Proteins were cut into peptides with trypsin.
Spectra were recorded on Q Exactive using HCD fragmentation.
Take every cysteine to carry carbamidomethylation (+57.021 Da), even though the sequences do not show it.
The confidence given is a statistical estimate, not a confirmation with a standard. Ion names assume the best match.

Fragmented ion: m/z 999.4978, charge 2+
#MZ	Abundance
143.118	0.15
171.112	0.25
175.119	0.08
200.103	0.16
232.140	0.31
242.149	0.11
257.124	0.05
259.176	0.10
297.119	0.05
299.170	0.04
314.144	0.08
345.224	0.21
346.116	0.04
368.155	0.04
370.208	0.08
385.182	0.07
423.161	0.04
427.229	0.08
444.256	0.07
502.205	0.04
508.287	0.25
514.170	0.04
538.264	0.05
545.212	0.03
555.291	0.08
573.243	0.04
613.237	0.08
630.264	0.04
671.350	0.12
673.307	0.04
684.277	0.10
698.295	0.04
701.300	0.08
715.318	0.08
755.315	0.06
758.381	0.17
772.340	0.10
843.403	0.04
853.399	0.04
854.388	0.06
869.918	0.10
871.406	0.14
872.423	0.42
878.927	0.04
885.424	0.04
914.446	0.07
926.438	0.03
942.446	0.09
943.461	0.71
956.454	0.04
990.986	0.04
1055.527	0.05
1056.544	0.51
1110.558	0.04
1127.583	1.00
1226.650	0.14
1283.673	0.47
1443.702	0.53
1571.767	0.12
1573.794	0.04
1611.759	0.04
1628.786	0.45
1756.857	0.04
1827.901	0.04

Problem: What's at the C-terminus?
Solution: It is arginine (R).

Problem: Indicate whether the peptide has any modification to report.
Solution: No reportable modification.

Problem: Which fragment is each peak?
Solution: 175.119 -> y1 +R, 232.140 -> y2 +G, 345.224 -> y3 +L, 508.287 -> y4 +Y, 671.350 -> y5 +Y, 758.381 -> y6 +S, 872.423 -> y7 +N, 943.461 -> y8 +A, 1056.544 -> y9 +L, 1127.583 -> y10 +A, 1226.650 -> y11 +V, 1283.673 -> y12 +G, 1443.702 -> y13 +C, 1571.767 -> y14 +Q, 1628.786 -> y15 +G, 878.927 -> y16^2 +Q, 914.446 -> y17^2 +A, 171.112 -> b2 +AV, 242.149 -> b3 +A, 370.208 -> b4 +Q, 427.229 -> b5 +G, 555.291 -> b6 +Q, 715.318 -> b7 +C, 772.340 -> b8 +G, 871.406 -> b9 +V, 942.446 -> b10 +A, 1055.527 -> b11 +L, 926.438 -> y8-NH3, 1110.558 -> y10-NH3, 1611.759 -> y15-NH3, 869.918 -> y16-H2O^2, 538.264 -> b6-NH3, 698.295 -> b7-NH3, 755.315 -> b8-NH3, 853.399 -> b9-H2O, 854.388 -> b9-NH3, 143.118 -> a2, 990.986 -> parent-NH3^2, 200.103 -> internal AQ, 257.124 -> internal AQG, 299.170 -> internal VAQ, 314.144 -> internal QGQ, 346.116 -> internal GQC, 385.182 -> internal AQGQ

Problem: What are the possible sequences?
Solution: AVAQGQCGVALANSYYLGR
Certainty: near certain, 99%
Alternatives: nothing close

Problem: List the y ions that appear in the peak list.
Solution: y1, y2, y3, y4, y5, y6, y7, y8, y9, y10, y11, y12, y13, y14, y15, y16 and y17.

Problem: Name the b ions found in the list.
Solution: b2, b3, b4, b5, b6, b7, b8, b9, b10 and b11.

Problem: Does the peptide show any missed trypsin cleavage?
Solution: Zero missed sites.

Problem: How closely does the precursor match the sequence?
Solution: Against the calculated m/z of 999.4967, the error is +1.1 ppm.